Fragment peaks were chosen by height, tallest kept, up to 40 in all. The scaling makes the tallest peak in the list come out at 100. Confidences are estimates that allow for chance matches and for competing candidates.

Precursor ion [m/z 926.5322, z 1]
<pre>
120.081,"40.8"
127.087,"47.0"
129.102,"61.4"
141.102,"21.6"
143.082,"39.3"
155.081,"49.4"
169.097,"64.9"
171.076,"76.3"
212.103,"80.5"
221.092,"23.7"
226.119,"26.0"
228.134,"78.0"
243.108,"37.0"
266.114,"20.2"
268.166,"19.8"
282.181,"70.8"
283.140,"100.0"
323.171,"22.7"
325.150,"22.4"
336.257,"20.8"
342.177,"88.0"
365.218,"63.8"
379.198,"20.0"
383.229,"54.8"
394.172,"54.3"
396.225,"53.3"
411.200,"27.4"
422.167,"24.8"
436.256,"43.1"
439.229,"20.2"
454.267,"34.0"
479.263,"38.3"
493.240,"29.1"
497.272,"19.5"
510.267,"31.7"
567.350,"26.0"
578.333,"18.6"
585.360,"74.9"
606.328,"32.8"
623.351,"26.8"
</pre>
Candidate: VQNPALTAL, 99%
Precursor error: +1.8 ppm
Share of listed intensity explained: 44%
Species: Homo sapiens
Fragment matches: 283.140: internal NPA | 342.177: b3 | 228.134: b2 | 585.360: y6 | 282.181: internal PAL | 383.229: internal PALT | 396.225: internal NPAL | 454.267: internal PALTA | 606.328: b6-NH3 | 510.267: b5 | 493.240: b5-NH3 | 411.200: internal QNPA | 623.351: b6 | 567.350: y6-H2O | 439.229: b4

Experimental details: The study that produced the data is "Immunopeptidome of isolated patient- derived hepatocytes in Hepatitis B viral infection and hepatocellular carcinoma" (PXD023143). Organism: Homo sapiens. The peptides went into the measurement without being digested by a protease. Setup: Orbitrap Fusion Lumos, HCD.